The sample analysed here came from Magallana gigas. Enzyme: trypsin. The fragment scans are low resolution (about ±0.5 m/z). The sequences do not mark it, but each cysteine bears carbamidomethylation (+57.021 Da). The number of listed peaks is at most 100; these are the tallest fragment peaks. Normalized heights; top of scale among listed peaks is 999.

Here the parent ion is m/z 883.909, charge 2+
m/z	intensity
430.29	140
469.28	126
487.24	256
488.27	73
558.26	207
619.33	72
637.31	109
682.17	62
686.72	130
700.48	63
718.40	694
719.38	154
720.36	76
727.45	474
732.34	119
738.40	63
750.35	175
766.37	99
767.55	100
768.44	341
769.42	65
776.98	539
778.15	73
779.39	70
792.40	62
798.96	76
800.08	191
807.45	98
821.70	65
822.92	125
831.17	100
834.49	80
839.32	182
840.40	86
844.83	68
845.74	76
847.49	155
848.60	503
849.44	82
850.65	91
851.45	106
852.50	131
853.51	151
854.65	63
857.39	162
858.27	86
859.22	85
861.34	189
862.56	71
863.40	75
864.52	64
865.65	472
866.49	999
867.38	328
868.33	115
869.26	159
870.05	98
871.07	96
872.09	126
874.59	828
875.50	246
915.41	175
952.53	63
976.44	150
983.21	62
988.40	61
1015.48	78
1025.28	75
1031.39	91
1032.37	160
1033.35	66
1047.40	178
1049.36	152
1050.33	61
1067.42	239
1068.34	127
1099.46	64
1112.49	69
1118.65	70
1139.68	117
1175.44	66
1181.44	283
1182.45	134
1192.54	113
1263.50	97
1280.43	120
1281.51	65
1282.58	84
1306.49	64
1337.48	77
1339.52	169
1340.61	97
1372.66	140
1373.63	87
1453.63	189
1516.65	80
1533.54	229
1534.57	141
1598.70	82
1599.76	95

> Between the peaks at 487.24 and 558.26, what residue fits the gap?
A residue mass of 71.04, that of alanine (A), matches the observed gap of 71.02.

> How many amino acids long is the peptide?
Peptide length = 16 residues.

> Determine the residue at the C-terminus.
Lysine, i.e. K.

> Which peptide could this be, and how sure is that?
1. DVVNGTNWYCAGPVSK - 0.99

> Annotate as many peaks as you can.
m/z 430.29: y4
m/z 487.24: y5
m/z 488.27: y5 iso1
m/z 558.26: y6
m/z 682.17: b7-H2O
m/z 718.40: y7
m/z 719.38: y7 iso1
m/z 727.45: y13++
m/z 776.98: y14++
m/z 863.40: y8-H2O
m/z 869.26: b8-NH3
m/z 874.59: precursor-H2O++
m/z 1031.39: b9-H2O
m/z 1032.37: b9-NH3
m/z 1033.35: b9-NH3 iso1
m/z 1049.36: b9
m/z 1067.42: y9
m/z 1068.34: y9 iso1
m/z 1181.44: y10
m/z 1182.45: y10 iso1
m/z 1263.50: b11-NH3
m/z 1280.43: b11
m/z 1281.51: b11 iso1
m/z 1282.58: y11
m/z 1337.48: b12
m/z 1339.52: y12
m/z 1340.61: y12 iso1
m/z 1453.63: y13
m/z 1516.65: b14-NH3
m/z 1533.54: b14
m/z 1534.57: b14 iso1

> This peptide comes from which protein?
Rieske domain-containing protein (A0A8W8N7W0), residues 42 to 57 (other genes whose proteins hold it: 2).

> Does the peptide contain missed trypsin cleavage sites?
No missed sites.